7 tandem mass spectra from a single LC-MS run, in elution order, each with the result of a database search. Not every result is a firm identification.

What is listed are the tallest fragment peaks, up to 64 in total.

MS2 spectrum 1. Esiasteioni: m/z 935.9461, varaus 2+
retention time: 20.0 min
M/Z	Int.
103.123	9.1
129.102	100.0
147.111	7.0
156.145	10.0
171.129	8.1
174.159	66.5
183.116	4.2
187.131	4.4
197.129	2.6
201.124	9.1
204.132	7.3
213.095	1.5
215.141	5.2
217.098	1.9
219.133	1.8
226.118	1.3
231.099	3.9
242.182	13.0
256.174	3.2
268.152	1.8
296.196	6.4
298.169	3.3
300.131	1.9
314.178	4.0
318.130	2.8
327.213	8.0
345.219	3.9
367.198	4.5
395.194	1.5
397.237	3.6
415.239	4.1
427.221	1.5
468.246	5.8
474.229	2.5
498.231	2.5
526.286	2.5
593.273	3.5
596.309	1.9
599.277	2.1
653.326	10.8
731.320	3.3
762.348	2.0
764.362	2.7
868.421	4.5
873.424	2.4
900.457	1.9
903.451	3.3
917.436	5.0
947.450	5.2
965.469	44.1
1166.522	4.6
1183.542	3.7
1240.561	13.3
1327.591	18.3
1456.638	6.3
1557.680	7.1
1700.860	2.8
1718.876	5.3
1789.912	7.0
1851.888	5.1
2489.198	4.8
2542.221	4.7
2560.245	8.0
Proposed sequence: VTITESGW[Dioxidation]PSQGQTYGK
Reliability: very likely
Fragment assignments:
129.102: y1-H2O
965.469: y9
1327.591: y12
1240.561: y11
653.326: y6
201.124: b2
204.132: y2
1557.680: y14
147.111: y1
296.196: b3-H2O
1456.638: y13
468.246: y4
947.450: y9-H2O
1166.522: y10-NH3
868.421: y8
367.198: y3
1183.542: y10
318.130: int. TES
764.362: y7-NH3
474.229: y9-H2O^2
526.286: b5-H2O
498.231: int. PSQGQ
599.277: int. PSQGQT
596.309: y5

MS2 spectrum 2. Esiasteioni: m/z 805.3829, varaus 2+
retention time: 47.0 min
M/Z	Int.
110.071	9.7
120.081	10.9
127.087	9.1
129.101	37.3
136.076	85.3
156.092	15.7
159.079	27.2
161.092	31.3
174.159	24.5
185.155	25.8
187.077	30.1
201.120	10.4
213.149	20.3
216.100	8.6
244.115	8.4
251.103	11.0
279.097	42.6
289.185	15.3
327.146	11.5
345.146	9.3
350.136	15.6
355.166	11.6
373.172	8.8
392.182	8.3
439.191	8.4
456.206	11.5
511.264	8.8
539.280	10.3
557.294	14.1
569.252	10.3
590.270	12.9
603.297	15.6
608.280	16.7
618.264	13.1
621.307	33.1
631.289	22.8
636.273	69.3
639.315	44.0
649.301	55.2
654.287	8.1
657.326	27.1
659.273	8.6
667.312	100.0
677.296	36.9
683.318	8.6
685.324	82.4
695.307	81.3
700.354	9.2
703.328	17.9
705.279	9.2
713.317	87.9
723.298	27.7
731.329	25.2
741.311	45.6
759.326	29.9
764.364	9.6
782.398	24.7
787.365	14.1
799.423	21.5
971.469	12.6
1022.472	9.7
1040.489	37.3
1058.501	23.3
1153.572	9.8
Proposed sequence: VLENTEIGDSIYDAA
Reliability: very likely
Fragment assignments:
136.076: imm. Y
1040.489: b10-H2O
161.092: y2
782.398: b7-NH3
1058.501: b10
799.423: b7
557.294: b5
971.469: b9
539.280: b5-H2O
1153.572: b11-H2O

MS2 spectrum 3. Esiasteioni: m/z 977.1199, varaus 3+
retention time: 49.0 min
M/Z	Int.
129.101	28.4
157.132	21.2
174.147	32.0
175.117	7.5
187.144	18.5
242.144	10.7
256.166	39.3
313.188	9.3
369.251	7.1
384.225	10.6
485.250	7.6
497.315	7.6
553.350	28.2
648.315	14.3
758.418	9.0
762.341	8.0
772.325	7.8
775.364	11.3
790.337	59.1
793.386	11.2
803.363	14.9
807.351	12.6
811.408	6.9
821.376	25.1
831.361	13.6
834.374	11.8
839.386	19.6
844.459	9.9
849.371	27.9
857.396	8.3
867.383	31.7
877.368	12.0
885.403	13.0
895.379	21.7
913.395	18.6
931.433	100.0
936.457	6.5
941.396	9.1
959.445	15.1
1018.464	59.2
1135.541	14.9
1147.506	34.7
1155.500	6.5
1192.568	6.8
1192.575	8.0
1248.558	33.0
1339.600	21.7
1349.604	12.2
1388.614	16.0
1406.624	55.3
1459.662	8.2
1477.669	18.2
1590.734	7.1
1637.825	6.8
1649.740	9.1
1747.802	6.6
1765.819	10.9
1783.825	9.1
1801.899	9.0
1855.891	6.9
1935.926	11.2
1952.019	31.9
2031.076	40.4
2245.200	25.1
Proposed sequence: AIALGASTVM[Dioxidation]MGGM[Oxidation]LAGTTESPGEYFYR
Reliability: toss-up
Other candidates: AIALGASTVMM[Dioxidation]GGM[Oxidation]LAGTTESPGEYFYR (long shot)
The site of the modification is ambiguous.
Fragment assignments (best match):
931.433: y7
1018.464: y8
1406.624: y12
256.166: b3
1147.506: y9
1248.558: y10
1339.600: b14
157.132: a2
1477.669: y13
1388.614: y12-H2O
1135.541: b12
648.315: y4
1349.604: y11
834.374: y6
313.188: int. ALGA
1459.662: y13-H2O
497.315: b6
485.250: y3
175.117: y1
369.251: b4
1590.734: y14
1192.568: b13

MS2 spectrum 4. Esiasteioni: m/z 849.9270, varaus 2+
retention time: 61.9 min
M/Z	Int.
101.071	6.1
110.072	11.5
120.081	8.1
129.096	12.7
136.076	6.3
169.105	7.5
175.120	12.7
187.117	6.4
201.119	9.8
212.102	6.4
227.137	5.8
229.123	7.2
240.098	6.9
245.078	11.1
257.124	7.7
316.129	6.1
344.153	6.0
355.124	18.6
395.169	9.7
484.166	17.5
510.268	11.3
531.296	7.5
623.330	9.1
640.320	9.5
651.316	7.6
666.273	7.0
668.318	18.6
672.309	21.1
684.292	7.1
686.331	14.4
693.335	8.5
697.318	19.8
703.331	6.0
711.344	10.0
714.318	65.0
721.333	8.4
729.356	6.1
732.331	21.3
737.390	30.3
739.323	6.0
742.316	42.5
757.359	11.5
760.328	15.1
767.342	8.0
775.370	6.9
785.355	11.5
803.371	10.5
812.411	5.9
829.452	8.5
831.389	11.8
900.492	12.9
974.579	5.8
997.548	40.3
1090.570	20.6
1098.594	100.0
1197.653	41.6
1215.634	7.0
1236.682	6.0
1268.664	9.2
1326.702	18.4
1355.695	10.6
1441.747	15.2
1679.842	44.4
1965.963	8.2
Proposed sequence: QGADEVTFLNITSFR via the M+1 peak
Reliability: near certain
Fragment assignments:
1098.594: y9
1197.653: y10
997.548: y8
737.390: y6
355.124: b4-NH3
1326.702: y11
484.166: b5-NH3
1441.747: y12
175.120: y1
510.268: y4
120.081: imm. F
257.124: b3
684.292: b7-NH3
240.098: b3-NH3
101.071: a1

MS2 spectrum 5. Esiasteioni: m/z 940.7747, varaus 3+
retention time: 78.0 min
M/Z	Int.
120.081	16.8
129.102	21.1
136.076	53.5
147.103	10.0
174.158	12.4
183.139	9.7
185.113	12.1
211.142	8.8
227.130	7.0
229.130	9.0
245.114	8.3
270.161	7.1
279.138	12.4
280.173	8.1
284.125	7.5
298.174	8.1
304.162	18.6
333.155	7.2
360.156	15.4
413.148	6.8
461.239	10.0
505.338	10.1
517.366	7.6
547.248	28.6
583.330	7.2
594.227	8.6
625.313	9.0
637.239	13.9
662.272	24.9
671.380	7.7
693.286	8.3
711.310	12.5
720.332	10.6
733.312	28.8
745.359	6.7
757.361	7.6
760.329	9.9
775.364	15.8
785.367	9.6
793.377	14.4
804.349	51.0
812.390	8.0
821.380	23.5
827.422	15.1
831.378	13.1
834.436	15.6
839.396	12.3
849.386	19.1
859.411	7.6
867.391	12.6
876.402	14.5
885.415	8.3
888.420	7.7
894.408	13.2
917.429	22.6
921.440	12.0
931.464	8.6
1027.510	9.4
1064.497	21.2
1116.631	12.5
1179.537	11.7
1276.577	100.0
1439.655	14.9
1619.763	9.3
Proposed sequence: EMSTYVPLPSIYYPDFIAAN[Deamidated]QDER
Reliability: near certain
Fragment assignments:
1276.577: y11
136.076: imm. Y
804.349: y7
733.312: y6
547.248: y4
662.272: y5
917.429: y8
1064.497: y9
849.386: y14-H2O^2
304.162: y2
120.081: imm. F
360.156: int. PDF
1439.655: y12
711.310: b6
921.440: b8
1179.537: y10
720.332: y12^2
461.239: int. TYVP
594.227: b5-H2O
693.286: b6-H2O
298.174: int. LPS
671.380: int. PLPSIY

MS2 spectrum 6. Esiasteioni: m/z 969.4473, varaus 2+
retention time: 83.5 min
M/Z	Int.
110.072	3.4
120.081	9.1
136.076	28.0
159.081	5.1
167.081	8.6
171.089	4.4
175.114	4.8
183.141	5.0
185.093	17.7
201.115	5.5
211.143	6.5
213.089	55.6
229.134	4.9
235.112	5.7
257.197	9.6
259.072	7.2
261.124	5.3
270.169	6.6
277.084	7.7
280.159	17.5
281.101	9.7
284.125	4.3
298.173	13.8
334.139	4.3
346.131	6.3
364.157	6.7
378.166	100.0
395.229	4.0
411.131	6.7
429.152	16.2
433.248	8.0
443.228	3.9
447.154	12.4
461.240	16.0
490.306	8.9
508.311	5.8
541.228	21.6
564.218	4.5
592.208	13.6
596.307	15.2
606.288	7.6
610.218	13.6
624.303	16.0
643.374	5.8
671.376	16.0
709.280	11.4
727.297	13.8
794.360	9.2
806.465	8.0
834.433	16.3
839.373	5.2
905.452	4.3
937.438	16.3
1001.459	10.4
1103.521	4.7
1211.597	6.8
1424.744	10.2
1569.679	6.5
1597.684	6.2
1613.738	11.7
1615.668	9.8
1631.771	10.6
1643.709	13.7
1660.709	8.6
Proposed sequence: EM[Oxidation]STYVPLPSIYYPDF
Reliability: very likely
Fragment assignments:
378.166: y3
136.076: imm. Y
541.228: y4
937.438: b8
624.303: int. PSIYY
671.376: int. PLPSIY
461.240: int. TYVP
298.173: int. LPS
727.297: b6
610.218: b5-H2O
447.154: b4-H2O
709.280: b6-H2O
1001.459: y8
120.081: imm. F
277.084: b2
259.072: b2-H2O
1211.597: y10
508.311: int. PLPSI
395.229: int. PLPS

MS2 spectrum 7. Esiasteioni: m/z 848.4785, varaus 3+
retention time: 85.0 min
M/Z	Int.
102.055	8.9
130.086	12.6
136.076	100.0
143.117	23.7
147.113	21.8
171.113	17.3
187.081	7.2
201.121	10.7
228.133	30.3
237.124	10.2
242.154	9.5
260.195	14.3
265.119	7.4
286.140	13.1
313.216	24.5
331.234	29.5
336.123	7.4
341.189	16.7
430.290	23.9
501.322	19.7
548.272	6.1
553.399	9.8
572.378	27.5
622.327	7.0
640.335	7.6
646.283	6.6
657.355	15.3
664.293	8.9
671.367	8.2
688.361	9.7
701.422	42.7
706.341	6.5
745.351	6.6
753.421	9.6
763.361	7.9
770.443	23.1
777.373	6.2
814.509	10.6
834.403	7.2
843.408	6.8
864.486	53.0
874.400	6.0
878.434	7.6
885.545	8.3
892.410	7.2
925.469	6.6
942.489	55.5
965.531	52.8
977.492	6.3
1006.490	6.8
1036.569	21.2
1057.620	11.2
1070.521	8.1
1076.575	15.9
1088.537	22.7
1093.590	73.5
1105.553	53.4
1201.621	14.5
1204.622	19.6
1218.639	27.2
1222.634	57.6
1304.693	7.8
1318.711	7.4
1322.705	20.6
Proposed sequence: YTNPLVIQGAGAGAAVTAAGVLADVIK via the M+3 peak
Reliability: likely
Fragment assignments:
136.076: imm. Y
147.113: y1
260.195: y2
130.086: y1-NH3
1057.620: y11
814.509: y8
237.124: a2
688.361: b6
885.545: y9
265.119: b2

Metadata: Digestion was done with trypsin.